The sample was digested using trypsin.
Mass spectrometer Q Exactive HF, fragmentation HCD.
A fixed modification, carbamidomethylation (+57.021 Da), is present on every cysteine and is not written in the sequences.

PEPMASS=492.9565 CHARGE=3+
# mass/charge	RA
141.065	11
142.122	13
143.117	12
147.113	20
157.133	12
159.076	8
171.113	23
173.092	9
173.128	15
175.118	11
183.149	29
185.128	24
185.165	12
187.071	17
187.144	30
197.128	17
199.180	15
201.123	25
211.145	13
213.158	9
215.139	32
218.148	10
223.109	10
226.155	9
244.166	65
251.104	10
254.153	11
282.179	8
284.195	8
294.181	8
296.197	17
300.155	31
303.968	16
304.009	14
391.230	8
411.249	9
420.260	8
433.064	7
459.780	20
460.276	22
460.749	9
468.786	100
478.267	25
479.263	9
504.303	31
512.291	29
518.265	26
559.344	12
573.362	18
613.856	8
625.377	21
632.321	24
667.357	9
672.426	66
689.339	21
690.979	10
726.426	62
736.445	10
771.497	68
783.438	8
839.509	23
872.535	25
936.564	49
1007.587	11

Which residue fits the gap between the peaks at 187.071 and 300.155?
The gap is 113.084, which matches leucine or isoleucine (L/I), residue mass 113.084.

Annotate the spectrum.
175.118 y1 | 411.249 y3 | 512.291 y4 | 625.377 y5 | 726.426 y6 | 839.509 y7 | 420.260 y7++ | 936.564 y8 | 468.786 y8++ | 1007.587 y9 | 504.303 y9++ | 187.071 b2 | 300.155 b3 | 459.780 y8-H2O++ | 460.276 y8-NH3++ | 159.076 a2 | 282.179 int. APL | 284.195 int. LAV

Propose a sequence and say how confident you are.
  ADLAVAPLTITHVR	99%

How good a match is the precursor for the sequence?
Theory gives m/z 492.9559; the error is then +1.1 ppm.